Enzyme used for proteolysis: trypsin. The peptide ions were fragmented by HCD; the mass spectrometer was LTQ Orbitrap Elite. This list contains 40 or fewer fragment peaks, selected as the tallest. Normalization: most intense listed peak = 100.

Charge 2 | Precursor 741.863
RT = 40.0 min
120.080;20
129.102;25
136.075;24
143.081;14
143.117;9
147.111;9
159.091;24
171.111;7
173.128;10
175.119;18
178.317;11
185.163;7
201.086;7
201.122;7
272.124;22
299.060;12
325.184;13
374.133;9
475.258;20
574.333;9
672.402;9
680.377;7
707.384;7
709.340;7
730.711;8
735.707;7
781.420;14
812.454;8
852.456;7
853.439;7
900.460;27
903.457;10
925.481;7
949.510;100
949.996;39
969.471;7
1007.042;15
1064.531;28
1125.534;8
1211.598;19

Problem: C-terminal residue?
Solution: R, that is, arginine.

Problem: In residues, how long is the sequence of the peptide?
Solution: It has 14 residues.

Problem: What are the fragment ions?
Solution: 175.119 (y1 +R), 680.377 (y6), 781.420 (y7 +T), 852.456 (y8 +A), 949.510 (y9 +P), 475.258 (y9++), 1064.531 (y10 +D), 1211.598 (y11 +F), 143.081 (b2 +AA), 272.124 (b3 +E), 143.117 (int(AV-CO)), 171.111 (int(AV)), 201.086 (int(AE)), 120.080 (imm. F)

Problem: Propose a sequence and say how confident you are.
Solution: AAEFDPATSTAVFR
Match confidence: very high

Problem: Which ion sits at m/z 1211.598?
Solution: Assignment for m/z 1211.598: y11, i.e. the last 11 residues (FDPATSTAVFR), charge 1+.